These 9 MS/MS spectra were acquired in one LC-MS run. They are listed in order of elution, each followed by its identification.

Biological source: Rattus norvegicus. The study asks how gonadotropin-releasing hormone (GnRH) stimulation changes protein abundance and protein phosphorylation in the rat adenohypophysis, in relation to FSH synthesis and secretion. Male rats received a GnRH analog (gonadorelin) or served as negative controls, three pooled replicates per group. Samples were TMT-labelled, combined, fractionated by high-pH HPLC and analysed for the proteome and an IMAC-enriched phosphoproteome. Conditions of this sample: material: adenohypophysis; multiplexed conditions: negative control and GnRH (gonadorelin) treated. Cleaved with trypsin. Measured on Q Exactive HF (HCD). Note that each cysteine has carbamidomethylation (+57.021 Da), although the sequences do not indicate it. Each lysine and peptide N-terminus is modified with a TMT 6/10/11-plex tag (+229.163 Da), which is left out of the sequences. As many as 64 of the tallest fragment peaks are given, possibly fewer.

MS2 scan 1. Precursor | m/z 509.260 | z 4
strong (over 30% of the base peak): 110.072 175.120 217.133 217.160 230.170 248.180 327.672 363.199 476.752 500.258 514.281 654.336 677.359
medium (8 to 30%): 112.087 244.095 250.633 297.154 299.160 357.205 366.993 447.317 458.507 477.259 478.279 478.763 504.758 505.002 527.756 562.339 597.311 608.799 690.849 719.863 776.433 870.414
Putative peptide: MAVRPQDHSEGPHTSR [0.90]
Formula: C81[13C]4H137N28[15N]O27S
Calculated monoisotopic mass: 2033.0064 Da
Bonds covered: 7 of 15
Organism: Rattus norvegicus
Residues whose order the peaks leave open: M1-D7, S9-E10, T14-S15
Marked peaks:
- 110.07: immonium H
- 112.09: immonium R-NH3
- 175.12: y1
- 230.17: whole tag
- 244.10: int. QD
- 250.63: y4++
- 299.16: y5++
- 327.67: y6++
- 363.20: y3
- 500.26: y4
- 504.76: precursor-H2O++++
- 505.00: precursor-NH3++++
- 514.28: b7++
- 597.31: y5
- 654.34: y6
- 690.85: b10++
- 870.41: y8

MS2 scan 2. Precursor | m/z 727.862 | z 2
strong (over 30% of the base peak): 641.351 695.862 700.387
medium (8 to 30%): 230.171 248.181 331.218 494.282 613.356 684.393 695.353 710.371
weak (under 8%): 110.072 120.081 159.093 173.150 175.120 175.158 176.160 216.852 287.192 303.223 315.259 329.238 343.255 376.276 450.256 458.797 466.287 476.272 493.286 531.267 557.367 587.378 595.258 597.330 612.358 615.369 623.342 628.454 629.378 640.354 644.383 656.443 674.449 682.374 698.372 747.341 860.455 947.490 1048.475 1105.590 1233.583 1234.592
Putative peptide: LSVDTDSWM[+15.9949]R [0.90]
Formula: C59[13C]4H100N15[15N]O21S
Calculated monoisotopic mass: 1453.7074 Da
Bonds covered: 5 of 9
Residues whose order the peaks leave open: S2-D4, T5-D6, W8-M9
Marked peaks:
- 159.09: immonium W
- 175.12: y1
- 230.17: whole tag
- 315.26: a1
- 343.26: b1
- 531.27: y4-CH4SO
- 644.38: b4
- 695.86: precursor-CH4SO++
- 747.34: y6-CH4SO
- 860.46: b6
- 947.49: b7
- 1048.48: y9-CH4SO

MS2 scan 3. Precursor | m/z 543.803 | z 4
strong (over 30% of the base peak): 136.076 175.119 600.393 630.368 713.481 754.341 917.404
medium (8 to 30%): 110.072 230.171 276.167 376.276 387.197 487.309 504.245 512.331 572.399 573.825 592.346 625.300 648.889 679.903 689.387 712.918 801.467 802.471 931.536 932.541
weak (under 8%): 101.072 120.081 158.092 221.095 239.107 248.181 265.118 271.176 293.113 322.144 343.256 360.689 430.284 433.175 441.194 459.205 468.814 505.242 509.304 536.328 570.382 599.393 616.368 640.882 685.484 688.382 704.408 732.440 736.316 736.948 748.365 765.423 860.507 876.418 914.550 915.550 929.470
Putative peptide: NCPFQLCSPIRPPK [0.90]
Formula: C91[13C]8H160N24[15N]2O24S2
Calculated monoisotopic mass: 2171.1749 Da
Bonds covered: 8 of 13
Organism: Rattus norvegicus
Residues whose order the peaks leave open: N1-C2, P3-F4, P9-R11
Marked peaks:
- 101.07: immonium Q
- 120.08: immonium F
- 230.17: whole tag
- 376.28: y1
- 468.81: y6++
- 504.25: b2
- 512.33: y7++
- 570.38: y3
- 592.35: y8++
- 648.89: y9++
- 704.41: y10-NH3++
- 712.92: y10++
- 748.37: b4
- 876.42: b5

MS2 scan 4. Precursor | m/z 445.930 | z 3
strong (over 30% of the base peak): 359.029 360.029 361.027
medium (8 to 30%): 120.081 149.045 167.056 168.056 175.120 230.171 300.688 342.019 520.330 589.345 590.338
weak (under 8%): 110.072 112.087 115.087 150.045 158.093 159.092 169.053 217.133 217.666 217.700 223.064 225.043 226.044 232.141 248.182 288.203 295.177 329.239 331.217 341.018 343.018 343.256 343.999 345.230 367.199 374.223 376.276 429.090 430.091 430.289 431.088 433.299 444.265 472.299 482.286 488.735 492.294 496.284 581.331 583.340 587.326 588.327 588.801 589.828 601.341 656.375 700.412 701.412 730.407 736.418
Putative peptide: VDRFPFLGR [0.99]
Formula: C60[13C]4H99N16[15N]O14
Calculated monoisotopic mass: 1334.7662 Da
Bonds covered: 8 of 8
Organism: Rattus norvegicus
Residues whose order the peaks leave open: none
Marked peaks:
- 112.09: immonium R-NH3
- 120.08: immonium F
- 158.09: y1-NH3
- 175.12: y1
- 230.17: whole tag
- 232.14: y2
- 295.18: y5++
- 300.69: b3++
- 329.24: b1
- 345.23: y3
- 374.22: b4++
- 444.27: b2
- 492.29: y4
- 496.28: b6++
- 581.33: b8++
- 583.34: b3-NH3
- 589.35: y5
- 730.41: b4-NH3
- 736.42: y6

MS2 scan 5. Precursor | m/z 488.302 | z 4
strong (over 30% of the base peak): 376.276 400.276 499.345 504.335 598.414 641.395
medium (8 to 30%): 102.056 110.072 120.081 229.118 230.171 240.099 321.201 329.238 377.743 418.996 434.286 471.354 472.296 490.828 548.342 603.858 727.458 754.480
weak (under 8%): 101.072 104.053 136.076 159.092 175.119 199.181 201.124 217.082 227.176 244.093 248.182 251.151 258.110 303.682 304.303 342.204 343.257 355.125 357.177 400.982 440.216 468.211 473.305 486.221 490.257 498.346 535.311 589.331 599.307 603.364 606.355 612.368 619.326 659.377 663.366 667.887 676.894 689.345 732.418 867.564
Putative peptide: VAVVEQDLIIHQK [0.99]
Formula: C83[13C]8H154N20[15N]2O24
Calculated monoisotopic mass: 1949.1715 Da
Bonds covered: 12 of 12
Residues whose order the peaks leave open: none
Marked peaks:
- 101.07: immonium Q
- 102.06: immonium E
- 110.07: immonium H
- 199.18: int. LI-CO
- 201.12: int. VE-CO
- 227.18: int. LI
- 229.12: int. VE
- 230.17: whole tag
- 240.10: int. EQ-H2O
- 244.09: int. QD
- 251.15: int. IH
- 258.11: int. EQ
- 321.20: y3++
- 329.24: b1
- 342.20: int. DLI
- 357.18: int. VEQ
- 376.28: y1
- 377.74: y4++
- 400.28: b2
- 434.29: y5++
- 471.35: a3
- 486.22: int. EQDL
- 490.83: y6++
- 499.35: b3
- 504.34: y2
- 548.34: y7++
- 598.41: b4
- 603.36: y8-H2O++
- 603.86: y8-NH3++
- 612.37: y8++
- 641.40: y3
- 667.89: y9-H2O++
- 676.89: y9++
- 727.46: b5
- 754.48: y4
- 867.56: y5

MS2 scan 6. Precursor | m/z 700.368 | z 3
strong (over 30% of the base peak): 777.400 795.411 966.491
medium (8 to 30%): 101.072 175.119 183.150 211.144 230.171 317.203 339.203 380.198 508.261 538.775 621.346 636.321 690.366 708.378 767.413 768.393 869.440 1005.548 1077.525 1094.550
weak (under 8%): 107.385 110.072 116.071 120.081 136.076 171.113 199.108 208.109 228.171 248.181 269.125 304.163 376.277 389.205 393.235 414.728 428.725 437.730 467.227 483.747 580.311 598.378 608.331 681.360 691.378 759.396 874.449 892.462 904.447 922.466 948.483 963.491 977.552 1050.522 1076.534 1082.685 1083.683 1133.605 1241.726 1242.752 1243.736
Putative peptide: YDLSSPIQPTSTLYER [0.99]
Formula: C91[13C]4H148N21[15N]O31
Calculated monoisotopic mass: 2098.0785 Da
Bonds covered: 15 of 15
Organism: Rattus norvegicus
Residues whose order the peaks leave open: none
Marked peaks:
- 101.07: immonium Q
- 136.08: immonium Y
- 171.11: int. PT-CO
- 175.12: y1
- 183.15: int. PI-CO
- 199.11: int. PT
- 211.14: int. PI
- 230.17: whole tag
- 304.16: y2
- 339.20: int. PIQ
- 393.24: b1
- 467.23: y3
- 483.75: y8++
- 508.26: b2
- 538.78: y9-H2O++
- 580.31: y4
- 621.35: b3
- 681.36: y5
- 690.37: b4-H2O
- 708.38: b4
- 767.41: a5
- 768.39: y6
- 777.40: b5-H2O
- 795.41: b5
- 869.44: y7
- 874.45: b6-H2O
- 892.46: b6
- 948.48: y8-H2O
- 966.49: y8
- 977.55: a7
- 1005.55: b7
- 1076.53: y9-H2O
- 1077.53: y9-NH3
- 1094.55: y9
- 1133.61: b8

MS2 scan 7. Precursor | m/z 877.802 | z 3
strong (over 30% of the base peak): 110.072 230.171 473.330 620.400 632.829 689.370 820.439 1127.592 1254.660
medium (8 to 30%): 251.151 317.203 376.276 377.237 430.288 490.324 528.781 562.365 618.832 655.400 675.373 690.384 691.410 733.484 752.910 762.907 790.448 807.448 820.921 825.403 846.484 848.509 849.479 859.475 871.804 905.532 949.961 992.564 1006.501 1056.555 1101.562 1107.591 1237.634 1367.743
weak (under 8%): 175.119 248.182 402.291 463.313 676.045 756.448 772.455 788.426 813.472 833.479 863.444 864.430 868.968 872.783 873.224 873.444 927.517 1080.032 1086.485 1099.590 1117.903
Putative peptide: SLPQTGNEAHLFDSGDIFPK [0.99]
Formula: C113[13C]8H185N27[15N]2O36
Calculated monoisotopic mass: 2630.3746 Da
Bonds covered: 18 of 19
Residues whose order the peaks leave open: P3-Q4
Marked peaks:
- 110.07: immonium H
- 230.17: whole tag
- 251.15: int. HL
- 317.20: b1
- 376.28: y1
- 402.29: a2
- 430.29: b2
- 473.33: y2
- 618.83: y9-H2O++
- 620.40: y3
- 632.83: b10++
- 655.40: b4
- 675.37: y10-H2O++
- 689.37: b11++
- 733.48: y4
- 752.91: y11++
- 756.45: b5
- 762.91: b12++
- 788.43: y12++
- 813.47: b6
- 848.51: y5
- 871.80: precursor-H2O+++
- 905.53: y6
- 927.52: b7
- 949.96: b16++
- 992.56: y7
- 1006.50: b17++
- 1056.56: b8
- 1080.03: b18++
- 1101.56: y18++
- 1107.59: y8
- 1127.59: b9
- 1237.63: y9-NH3
- 1254.66: y9
- 1367.74: y10

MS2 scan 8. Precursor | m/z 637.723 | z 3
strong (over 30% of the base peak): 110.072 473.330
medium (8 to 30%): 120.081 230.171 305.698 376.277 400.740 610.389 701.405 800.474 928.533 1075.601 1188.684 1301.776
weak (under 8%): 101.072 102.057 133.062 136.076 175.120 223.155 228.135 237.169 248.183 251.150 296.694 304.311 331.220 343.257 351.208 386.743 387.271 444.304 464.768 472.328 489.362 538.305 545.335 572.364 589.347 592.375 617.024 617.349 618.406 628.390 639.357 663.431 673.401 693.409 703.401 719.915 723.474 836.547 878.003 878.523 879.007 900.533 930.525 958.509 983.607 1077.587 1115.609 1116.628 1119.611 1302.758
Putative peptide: TLQEVQFLLHPK [0.99]
Formula: C84[13C]8H149N19[15N]2O22
Calculated monoisotopic mass: 1910.1395 Da
Bonds covered: 11 of 11
Residues whose order the peaks leave open: none
Marked peaks:
- 101.07: immonium Q
- 102.06: immonium E
- 110.07: immonium H
- 120.08: immonium F
- 223.16: int. LH-CO
- 228.14: int. VQ
- 230.17: whole tag
- 237.17: y2++
- 251.15: int. LH
- 305.70: y3++
- 331.22: b1
- 376.28: y1
- 444.30: b2
- 473.33: y2
- 572.36: b3
- 592.38: y3-H2O
- 610.39: y3
- 701.41: b4
- 719.92: b10++
- 723.47: y4
- 800.47: b5
- 900.53: a6
- 928.53: b6
- 1075.60: b7
- 1188.68: b8
- 1301.78: b9

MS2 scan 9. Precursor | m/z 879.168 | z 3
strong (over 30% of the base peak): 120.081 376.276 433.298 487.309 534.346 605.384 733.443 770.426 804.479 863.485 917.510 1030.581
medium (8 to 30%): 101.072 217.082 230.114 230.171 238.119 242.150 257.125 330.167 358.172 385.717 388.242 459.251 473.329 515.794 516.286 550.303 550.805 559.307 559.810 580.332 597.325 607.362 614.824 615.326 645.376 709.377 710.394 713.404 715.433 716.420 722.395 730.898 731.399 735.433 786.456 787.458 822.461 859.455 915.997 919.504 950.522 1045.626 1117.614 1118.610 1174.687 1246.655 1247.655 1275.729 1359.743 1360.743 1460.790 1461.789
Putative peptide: FSSALQPGTLLDLLQIEGM[+15.9949]K [0.90]
Formula: C113[13C]8H201N25[15N]2O35S
Calculated monoisotopic mass: 2634.4708 Da
Bonds covered: 8 of 19
Organism: Rattus norvegicus
Residues whose order the peaks leave open: F1-L5, P7-T9, L10-L14, G18-M19
Marked peaks:
- 101.07: immonium Q
- 120.08: immonium F
- 230.17: whole tag
- 376.28: y1
- 580.33: y3
- 645.38: y4-CH4SO
- 709.38: y4
- 735.43: b5
- 822.46: y5
- 863.49: b6
- 950.52: y6
- 1118.61: b9